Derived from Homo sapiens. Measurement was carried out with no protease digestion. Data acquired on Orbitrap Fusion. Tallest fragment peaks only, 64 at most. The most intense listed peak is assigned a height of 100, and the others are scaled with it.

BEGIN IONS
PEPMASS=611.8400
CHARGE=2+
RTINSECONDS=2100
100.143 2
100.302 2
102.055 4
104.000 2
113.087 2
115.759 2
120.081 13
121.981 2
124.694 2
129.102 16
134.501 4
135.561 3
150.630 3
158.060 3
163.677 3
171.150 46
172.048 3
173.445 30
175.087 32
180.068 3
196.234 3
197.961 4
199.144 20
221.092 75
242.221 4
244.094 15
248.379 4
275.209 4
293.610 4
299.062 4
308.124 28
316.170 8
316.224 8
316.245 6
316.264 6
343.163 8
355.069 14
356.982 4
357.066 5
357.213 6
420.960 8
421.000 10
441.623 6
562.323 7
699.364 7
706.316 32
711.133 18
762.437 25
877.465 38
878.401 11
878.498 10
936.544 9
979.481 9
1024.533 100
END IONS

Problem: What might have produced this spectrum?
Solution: VVFDSIESAKK (confidence 99%)

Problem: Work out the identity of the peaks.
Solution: 275.21 = y2, 562.32 = y5, 762.44 = y7, 877.47 = y8, 1024.53 = y9, 199.14 = b2, 129.10 = y1-H2O, 171.15 = a2, 102.06 = imm. E, 120.08 = imm. F

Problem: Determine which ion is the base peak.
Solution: The ion at m/z 1024.533 is y9, corresponding to the last 9 residues (FDSIESAKK), charge 1+.